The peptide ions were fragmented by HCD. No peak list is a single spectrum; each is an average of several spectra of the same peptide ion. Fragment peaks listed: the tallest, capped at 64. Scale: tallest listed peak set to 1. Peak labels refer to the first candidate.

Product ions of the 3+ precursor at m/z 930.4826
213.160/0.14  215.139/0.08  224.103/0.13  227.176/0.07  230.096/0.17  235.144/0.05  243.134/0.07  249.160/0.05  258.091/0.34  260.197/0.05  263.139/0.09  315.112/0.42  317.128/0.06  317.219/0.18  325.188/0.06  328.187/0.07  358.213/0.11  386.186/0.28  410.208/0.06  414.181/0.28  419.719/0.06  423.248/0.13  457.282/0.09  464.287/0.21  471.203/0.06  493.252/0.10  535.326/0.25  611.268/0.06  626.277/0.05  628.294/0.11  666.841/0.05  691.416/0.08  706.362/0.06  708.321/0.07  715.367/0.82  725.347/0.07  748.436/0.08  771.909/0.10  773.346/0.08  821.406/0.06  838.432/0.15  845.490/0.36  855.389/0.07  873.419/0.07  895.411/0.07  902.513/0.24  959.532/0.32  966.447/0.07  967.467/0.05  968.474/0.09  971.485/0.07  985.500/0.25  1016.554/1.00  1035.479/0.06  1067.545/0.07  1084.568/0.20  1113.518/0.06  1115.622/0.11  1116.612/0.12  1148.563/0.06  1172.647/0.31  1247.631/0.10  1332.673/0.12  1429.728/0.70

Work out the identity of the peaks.
b2+ (213.160) | int PC(cam)-CO (230.096) | int VY-CO (235.144) | int PC(cam) (258.091) | y2+ (260.197) | int VY (263.139) | int PC(cam)G (315.112) | int C(cam)GV (317.128) | y3+ (317.219) | int NPL (325.188) | b3+ (328.187) | int PLF (358.213) | int FVY (410.208) | int PC(cam)GV (414.181) | y9++ (423.248) | int PLFV (457.282) | y4+ (464.287) | int PC(cam)GVG (471.203) | y5+ (535.326) | b6-NH3+ (611.268) | b6+ (628.294) | y15++ (666.841) | y7+ (691.416) | b7-NH3+ (708.321) | y16++ (715.367) | b7+ (725.347) | y8+ (748.436) | y17++ (771.909) | b8-NH3+ (821.406) | b8+ (838.432) | y9+ (845.490) | y10+ (902.513) | y11+ (959.532) | b9-NH3+ (968.474) | b9+ (985.500) | y12+ (1016.554) | b10-NH3+ (1067.545) | b10+ (1084.568) | y13+ (1115.622) | y13+ isotope (1116.612) | y14+ (1172.647) | b11+ (1247.631) | y15+ (1332.673) | y16+ (1429.728)

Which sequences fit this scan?
IVDADNPLFVYLPC(cam)GVGGGPGGVAFGLK - confident, 99%

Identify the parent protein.
D-serine dehydratase (dsdA, P00926), residues 265 to 292.

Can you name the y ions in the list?
y2, y3, y4, y5, y7, y8, y9, y10, y11, y12, y13, y14, y15, y16 and y17.

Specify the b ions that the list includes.
b2, b3, b6, b7, b8, b9, b10 and b11.